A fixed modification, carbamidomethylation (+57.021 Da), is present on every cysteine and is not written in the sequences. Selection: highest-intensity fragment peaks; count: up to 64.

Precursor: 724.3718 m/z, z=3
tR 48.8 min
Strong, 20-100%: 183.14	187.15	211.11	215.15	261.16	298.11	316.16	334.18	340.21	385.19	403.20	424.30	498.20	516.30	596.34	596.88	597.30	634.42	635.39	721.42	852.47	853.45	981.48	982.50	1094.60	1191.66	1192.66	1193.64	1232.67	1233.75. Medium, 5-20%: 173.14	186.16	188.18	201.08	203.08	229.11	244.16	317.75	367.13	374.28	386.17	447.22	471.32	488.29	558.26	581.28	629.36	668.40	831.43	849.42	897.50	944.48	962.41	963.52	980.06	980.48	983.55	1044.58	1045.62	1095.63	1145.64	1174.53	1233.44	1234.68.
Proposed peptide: DSLSIYSTLPIEMSPLYNK - 0.99
Matched intensity: 53%
Explained peaks:
b2+ 203.08
y2-NH3+ 244.16
y2+ 261.16
b3-H2O+ 298.11
b3+ 316.16
y5++ 317.75
b6++ 340.21
b4-H2O+ 385.19
b4+ 403.20
y3+ 424.30
a5+ 488.29
b5-H2O+ 498.20
b5+ 516.30
y5+ 634.42
y5+ isotope 635.39
y6+ 721.42
b8-H2O+ 849.42
y7+ 852.47
y7+ isotope 853.45
y8-H2O+ 963.52
b9+ 980.48
y8+ 981.48
y8+ isotope 982.50
y9+ 1094.60
y9+ isotope 1095.63
y10+ 1191.66
y10+ isotope 1192.66

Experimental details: Species of origin: Nitrosopumilus maritimus SCM1. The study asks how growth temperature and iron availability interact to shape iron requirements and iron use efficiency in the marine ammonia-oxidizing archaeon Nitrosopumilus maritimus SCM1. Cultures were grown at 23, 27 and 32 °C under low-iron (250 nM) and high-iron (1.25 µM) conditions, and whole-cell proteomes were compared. Conditions of this sample: strain: SCM1; material: whole cells; medium: trace metal clean medium with 1 mM ammonia. The proteins underwent trypsin digestion. The mass spectrometer used for acquisition was Orbitrap Fusion. Fragment masses are of low resolution, good to about 0.5 m/z.